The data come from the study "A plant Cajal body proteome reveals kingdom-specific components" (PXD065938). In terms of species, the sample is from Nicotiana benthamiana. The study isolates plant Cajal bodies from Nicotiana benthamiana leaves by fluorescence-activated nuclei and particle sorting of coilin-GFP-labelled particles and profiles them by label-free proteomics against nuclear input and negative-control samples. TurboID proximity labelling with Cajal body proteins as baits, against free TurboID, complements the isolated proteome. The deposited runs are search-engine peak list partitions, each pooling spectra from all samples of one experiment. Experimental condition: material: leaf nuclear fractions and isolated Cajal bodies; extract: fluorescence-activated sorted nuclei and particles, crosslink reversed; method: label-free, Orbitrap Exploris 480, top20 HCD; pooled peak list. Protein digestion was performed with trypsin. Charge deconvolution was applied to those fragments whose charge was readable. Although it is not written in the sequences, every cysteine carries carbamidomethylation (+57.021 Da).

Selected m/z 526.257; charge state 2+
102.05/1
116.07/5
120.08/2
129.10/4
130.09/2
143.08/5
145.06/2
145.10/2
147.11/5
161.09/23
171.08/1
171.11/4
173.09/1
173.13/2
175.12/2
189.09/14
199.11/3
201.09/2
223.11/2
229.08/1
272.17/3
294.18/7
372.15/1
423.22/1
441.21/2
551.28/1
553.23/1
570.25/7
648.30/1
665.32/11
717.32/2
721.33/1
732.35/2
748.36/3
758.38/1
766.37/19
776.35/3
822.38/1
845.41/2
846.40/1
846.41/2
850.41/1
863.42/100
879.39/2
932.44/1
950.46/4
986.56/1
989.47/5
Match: TSPTNQEFK
How sure: 99%
Theoretical neutral mass: 1050.4982 Da
Matched intensity: 83%
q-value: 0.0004
Order not shown by the fragments: none
Interpreted peaks:
102.05/1 imm. E
116.07/5 ?
120.08/2 imm. F
129.10/4 y1-H2O
130.09/2 y1-NH3
143.08/5 ?
145.06/2 ?
145.10/2 ?
147.11/5 y1
161.09/23 a2
171.08/1 b2-H2O
171.11/4 int(PT-CO)
173.09/1 ?
173.13/2 ?
175.12/2 ?
189.09/14 b2
199.11/3 int(PT)
201.09/2 ?
223.11/2 ?
229.08/1 ?
272.17/3 ?
294.18/7 y2
372.15/1 int(NQE)
423.22/1 y3
441.21/2 int(PTNQ)
551.28/1 y4
553.23/1 ?
570.25/7 int(PTNQE)
648.30/1 y5-NH3
665.32/11 y5
717.32/2 int(PTNQEF)
721.33/1 ?
732.35/2 ?
748.36/3 y6-H2O
758.38/1 ?
766.37/19 y6
776.35/3 ?
822.38/1 ?
845.41/2 y7-H2O
846.40/1 y7-NH3
846.41/2 y7-H2O iso1
850.41/1 ?
863.42/100 y7
879.39/2 ?
932.44/1 y8-H2O
950.46/4 y8
986.56/1 ?
989.47/5 ?